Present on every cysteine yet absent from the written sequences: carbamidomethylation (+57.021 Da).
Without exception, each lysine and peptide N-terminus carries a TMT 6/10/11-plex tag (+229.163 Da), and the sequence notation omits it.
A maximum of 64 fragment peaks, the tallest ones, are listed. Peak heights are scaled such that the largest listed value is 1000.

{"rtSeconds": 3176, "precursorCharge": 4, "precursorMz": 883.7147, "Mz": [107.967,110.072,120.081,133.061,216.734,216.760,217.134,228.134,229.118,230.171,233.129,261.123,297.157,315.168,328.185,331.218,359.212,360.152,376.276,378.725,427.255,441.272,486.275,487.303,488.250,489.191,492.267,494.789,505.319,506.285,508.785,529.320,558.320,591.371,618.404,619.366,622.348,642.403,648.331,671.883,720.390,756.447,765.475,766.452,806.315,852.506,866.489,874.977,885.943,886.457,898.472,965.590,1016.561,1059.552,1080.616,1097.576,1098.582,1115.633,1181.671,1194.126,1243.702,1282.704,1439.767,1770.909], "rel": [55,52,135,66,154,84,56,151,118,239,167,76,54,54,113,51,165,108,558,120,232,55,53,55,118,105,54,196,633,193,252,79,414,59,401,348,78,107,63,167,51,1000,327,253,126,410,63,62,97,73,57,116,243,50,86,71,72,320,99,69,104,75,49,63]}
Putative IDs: {"VAELNPYVQVSSSSAPFDETTDLSFLEK": "99%"}
Chemical formula: C153[13C]8H249N33[15N]2O53; Calculated mass: 3530.8074 Da; Error: +6.3 ppm; Matched intensity: 57%; Bond coverage: 16 of 27; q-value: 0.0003
What each peak is: 120.081 immonium F | 228.134 int. LN | 229.118 int. DL | 230.171 intact tag | 233.129 int. PY-CO | 261.123 int. PY | 297.157 int. QVS-H2O | 315.168 int. QVS | 376.276 y1 | 487.303 y2-H2O | 488.250 int. LNPY | 505.319 y2 | 529.320 b3 | 618.404 y3 | 642.403 b4 | 756.447 b5 | 765.475 y4 | 852.506 y5 | 965.590 y6 | 1016.561 b7 | 1080.616 y7 | 1115.633 b8 | 1181.671 y8 | 1243.702 b9 | 1282.704 y9 | 1770.909 y13

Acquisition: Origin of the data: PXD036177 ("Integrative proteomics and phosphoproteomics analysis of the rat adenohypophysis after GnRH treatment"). The sample is from Rattus norvegicus. Conditions of this sample: material: adenohypophysis; multiplexed conditions: negative control and GnRH (gonadorelin) treated. Digestion of the proteins employed trypsin. The fragmentation method was HCD, and the measurements were made on Q Exactive HF.